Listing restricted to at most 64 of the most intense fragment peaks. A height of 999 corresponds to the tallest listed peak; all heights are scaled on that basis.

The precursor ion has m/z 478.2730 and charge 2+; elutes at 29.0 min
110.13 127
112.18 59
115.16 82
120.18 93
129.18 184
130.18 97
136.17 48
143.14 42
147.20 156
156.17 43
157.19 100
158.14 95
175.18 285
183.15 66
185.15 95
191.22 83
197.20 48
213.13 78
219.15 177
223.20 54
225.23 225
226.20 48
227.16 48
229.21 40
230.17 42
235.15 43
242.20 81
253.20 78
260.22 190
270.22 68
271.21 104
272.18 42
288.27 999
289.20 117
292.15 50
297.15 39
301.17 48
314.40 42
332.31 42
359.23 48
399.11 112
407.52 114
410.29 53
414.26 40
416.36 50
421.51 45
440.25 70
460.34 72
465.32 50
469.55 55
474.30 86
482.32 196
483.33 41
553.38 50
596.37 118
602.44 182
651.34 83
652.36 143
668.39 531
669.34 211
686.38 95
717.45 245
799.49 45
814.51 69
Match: RLPDADLR (0.99)
PTMs: none
Formula: C40H70N14O13
Calculated mass: 954.5247 Da
Error: +7.1 ppm
Backbone bonds with an ion: 6 of 7
Protein: EF-hand domain-containing protein (Tb03.28C22.730, Q57WB3)
Precursor neutral mass: 954.531 Da
Order not fixed by the main ion series: P3-D4
Annotated peaks: y2 288.27; b6 668.39; y1 175.18; b4 482.32; a1 129.18; y2-NH3 271.21; y1-H2O 157.19; y6 686.38; y4 474.30; b6-NH3 651.34; a2 242.20; b2-NH3 253.20; b4-NH3 465.32; b5 553.38; y7 799.49; b4 M+1 483.33

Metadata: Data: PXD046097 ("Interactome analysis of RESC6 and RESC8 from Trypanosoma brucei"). The sample comes from Trypanosoma brucei. The study asks how the organizer protein RESC14 shapes protein interactions within the RNA editing substrate binding complex in Trypanosoma brucei mitochondria. RESC6 and RESC8 were TurboID-tagged in a RESC14 RNAi background, biotinylated mitochondrial proteins were pulled down with streptavidin, and the parental 29-13 cells served as the negative control. Biotin labelling (100 µM, 20 min), mitochondrial isolation, streptavidin bead pulldown, SDS-aided on-bead precipitation and trypsin digestion; nano-LC on a 65 cm CSH C18 column, Orbitrap Fusion Lumos, DDA with HCD and ion trap MS2. Proteolysis: trypsin. Acquisition: HCD on Orbitrap Fusion Lumos. Fragment tolerance: 0.5 m/z.